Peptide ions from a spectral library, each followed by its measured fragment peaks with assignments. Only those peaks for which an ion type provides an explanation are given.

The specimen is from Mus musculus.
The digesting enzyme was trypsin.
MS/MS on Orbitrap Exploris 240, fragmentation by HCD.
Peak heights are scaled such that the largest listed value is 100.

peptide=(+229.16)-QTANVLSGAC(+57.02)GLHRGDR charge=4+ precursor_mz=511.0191
[110.071, 5.7] <imm. H>
[112.087, 3.6] <imm. R-NH3>
[133.043, 7.8] <imm. C(cam)>
[145.061, 6.3] <internal SG>
[175.119, 36.4] <y1>
[230.170, 8.1] <tag ion>
[347.168, 6.6] <y3>
[358.228, 9.7] <b1>
[405.720, 6.1] <y7^2>
[441.265, 7.3] <b2-H2O>
[459.276, 22.6] <b2>
[477.221, 5.9] <y8-NH3^2>
[485.735, 7.9] <y8^2>
[521.253, 4.7] <y9^2>
[530.313, 24.1] <b3>
[541.253, 3.8] <y10-NH3^2>
[549.764, 25.0] <y10^2>
[584.275, 8.0] <y11-H2O^2>
[584.768, 14.0] <y11-NH3^2>
[593.280, 94.7] <y11^2>
[616.361, 7.7] <a4>
[623.300, 8.8] <y5-NH3>
[640.816, 5.6] <y12-H2O^2>
[644.355, 100.0] <b4>
[649.822, 30.7] <y12^2>
[715.429, 10.0] <a5>
[743.423, 35.2] <b5>
[793.405, 7.4] <y7-NH3>
[953.438, 4.5] <y8-NH3>
Reliability: very strong, 99%

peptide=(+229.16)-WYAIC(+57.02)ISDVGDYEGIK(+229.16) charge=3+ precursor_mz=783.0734
[133.043, 9.7] <imm. C(cam)>
[136.075, 19.6] <imm. Y>
[159.091, 14.3] <imm. W>
[230.169, 43.8] <tag ion>
[376.275, 49.2] <y1>
[489.360, 7.6] <y2>
[546.380, 100.0] <y3>
[579.312, 6.7] <b2>
[650.348, 20.7] <b3>
[657.411, 22.8] <y4-H2O>
[763.432, 19.6] <b4>
[923.462, 18.1] <b5>
[1010.537, 6.8] <y7>
Reliability: very strong, 99%

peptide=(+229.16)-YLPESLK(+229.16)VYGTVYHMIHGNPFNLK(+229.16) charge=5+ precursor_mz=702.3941
[110.071, 63.1] <imm. H>
[120.081, 10.6] <imm. F>
[136.075, 27.5] <imm. Y>
[230.170, 32.3] <tag ion>
[309.130, 13.7] <internal HGN>
[376.275, 62.2] <y1>
[393.232, 10.9] <b1>
[424.265, 8.8] <y5^2>
[489.359, 41.2] <y2>
[506.317, 29.3] <b2>
[586.375, 10.2] <y3-NH3>
[603.402, 100.0] <y3>
[645.396, 36.0] <b7^2>
[694.930, 28.6] <b8^2>
[732.411, 10.0] <b4>
[747.410, 17.9] <b15^3>
[750.470, 16.8] <y4>
[776.457, 10.2] <b9^2>
[785.104, 13.2] <b16^3>
[804.972, 9.6] <b10^2>
[846.491, 11.7] <b11-H2O^2>
[847.526, 13.2] <y5>
[855.496, 22.0] <b11^2>
[887.812, 39.6] <b19^3>
[905.031, 24.5] <b12^2>
[986.562, 36.5] <b13^2>
[1055.092, 14.0] <b14^2>
[1177.156, 8.8] <b16^2>
Reliability: very strong, 99%